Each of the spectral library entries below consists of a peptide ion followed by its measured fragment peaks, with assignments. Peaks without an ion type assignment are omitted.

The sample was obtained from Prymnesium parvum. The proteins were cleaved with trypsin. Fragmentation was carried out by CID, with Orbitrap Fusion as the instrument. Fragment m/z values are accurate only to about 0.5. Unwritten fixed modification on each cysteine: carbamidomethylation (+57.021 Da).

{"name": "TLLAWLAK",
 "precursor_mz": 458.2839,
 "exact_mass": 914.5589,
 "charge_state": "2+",
 "mz_array": [187.17, 215.13, 218.20, 328.25, 399.24, 400.11, 449.27, 517.23, 588.41, 698.42, 701.47, 702.65, 769.52],
 "intensity_array": [49, 43, 1, 7, 5, 1, 5, 5, 20, 1, 100, 3, 2],
 "label": ["a2+", "b2+", "y2+", "b3+", "b4+", "b4+ isotope", "p-H2O++", "y4+", "y5+", "b6+", "y6+", "y6+ isotope", "b7+"]}
Conf.: 99%

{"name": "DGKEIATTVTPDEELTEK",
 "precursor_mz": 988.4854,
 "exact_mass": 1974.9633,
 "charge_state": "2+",
 "mz_array": [283.10, 543.31, 614.39, 715.45, 748.36, 816.61, 915.65, 931.03, 960.40, 979.37, 1016.50, 1061.66, 1160.69, 1261.63, 1357.87, 1362.81, 1433.58, 1546.87],
 "intensity_array": [12, 29, 15, 38, 26, 24, 43, 29, 100, 24, 27, 89, 57, 39, 12, 33, 71, 16],
 "label": ["b3-H2O+", "b5+", "b6+", "b7+", "y6+", "b8+", "b9+ or b17++", "y17++", "y8+", "p-H2O++", "b10+", "y9+", "y10+", "y11+", "b13+", "y12+", "y13+", "y14+"]}
Conf.: 99%

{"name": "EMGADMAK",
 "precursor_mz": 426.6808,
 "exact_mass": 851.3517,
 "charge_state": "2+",
 "mz_array": [147.17, 218.12, 233.13, 243.09, 261.10, 296.73, 300.14, 349.18, 371.13, 417.61, 464.24, 486.16, 535.18, 574.23, 575.27, 592.31, 617.22, 688.26],
 "intensity_array": [10, 14, 2, 16, 2, 2, 4, 11, 35, 100, 51, 13, 4, 3, 4, 34, 8, 11],
 "label": ["y1+", "y2+", "a2+", "b2-H2O+", "b2+", "y6++", "b3-H2O+", "y3+", "b4-H2O+", "p-H2O++", "y4+", "b5-H2O+", "y5+", "y6-H2O+", "y6-NH3+", "y6+", "b6-H2O+", "b7-H2O+"]}
Conf.: 99%

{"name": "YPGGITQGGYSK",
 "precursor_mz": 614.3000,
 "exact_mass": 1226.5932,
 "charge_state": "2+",
 "mz_array": [233.12, 261.11, 318.17, 347.15, 375.15, 397.23, 454.30, 460.30, 488.27, 489.30, 511.25, 512.26, 532.77, 571.33, 589.32, 605.31, 622.34, 639.35, 640.38, 717.42, 740.39, 741.32, 831.47, 853.54, 854.43, 910.51, 911.51, 967.50, 968.50, 994.44, 995.45],
 "intensity_array": [13, 9, 5, 4, 6, 15, 3, 15, 19, 3, 17, 4, 100, 4, 3, 19, 3, 10, 3, 6, 50, 15, 5, 10, 4, 14, 3, 61, 20, 7, 2],
 "label": ["a2+", "b2+", "b3+", "a4+", "b4+", "y3+", "y4+", "a5+", "b5+", "b5+ isotope", "y5+", "y5+ isotope", "y11++", "b6-H2O+", "b6+", "p-H2O++", "y6-NH3+", "y6+", "y6+ isotope", "b7+", "y7+", "y7+ isotope", "b9+", "y8+", "y8+ isotope", "y9+", "y9+ isotope", "y10+", "y10+ isotope", "b10+", "b10+ isotope"]}
Conf.: 99%

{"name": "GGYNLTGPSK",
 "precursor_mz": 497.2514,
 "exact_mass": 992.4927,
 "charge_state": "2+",
 "mz_array": [278.14, 313.22, 331.25, 388.26, 392.18, 440.29, 488.23, 489.31, 505.26, 588.33, 589.30, 602.41, 606.29, 663.35, 716.45, 847.42],
 "intensity_array": [16, 9, 19, 82, 13, 32, 100, 92, 18, 13, 22, 29, 26, 7, 41, 9],
 "label": ["b3+", "y3-H2O+", "y3+", "y4+", "b4+", "y8++", "p-H2O++", "y5+", "b5+", "b6-H2O+", "b6-NH3+", "y6+", "b6+", "b7+", "y7+", "b9+"]}
Conf.: 99%